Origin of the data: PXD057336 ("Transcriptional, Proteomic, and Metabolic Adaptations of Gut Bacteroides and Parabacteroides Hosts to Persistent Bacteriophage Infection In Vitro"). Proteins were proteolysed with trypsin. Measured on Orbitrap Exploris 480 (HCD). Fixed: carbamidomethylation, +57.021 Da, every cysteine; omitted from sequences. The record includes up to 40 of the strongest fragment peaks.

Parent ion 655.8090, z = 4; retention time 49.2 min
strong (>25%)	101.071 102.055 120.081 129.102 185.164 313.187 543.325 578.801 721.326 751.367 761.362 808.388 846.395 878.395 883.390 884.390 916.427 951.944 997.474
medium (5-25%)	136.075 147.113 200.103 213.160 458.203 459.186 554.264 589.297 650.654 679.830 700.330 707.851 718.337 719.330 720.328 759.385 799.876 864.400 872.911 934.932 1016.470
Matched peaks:
147.11  y(1)
543.33  y(5)
707.85  y(12)++
751.37  y(13)++
808.39  y(14)++
872.91  y(15)++
916.43  y(16)++
951.94  y(17)++
1016.47  y(18)++
200.10  b(2)
589.30  b(5)
718.34  b(6)
129.10  y(1)-H2O
799.88  y(14)-NH3++
864.40  y(15)-NH3++
458.20  b(4)-H2O
459.19  b(4)-NH3
700.33  b(6)-H2O
101.07  a(1)
102.06  imm. E
120.08  imm. F
136.08  imm. Y
Leading candidate: QAEFIEASENSSYNKYTDGPNKK, near certain, 99%
Molecular formula: C113H170N30O42
Precursor error: -0.8 ppm
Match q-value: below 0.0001
Observed mass: 2619.207 Da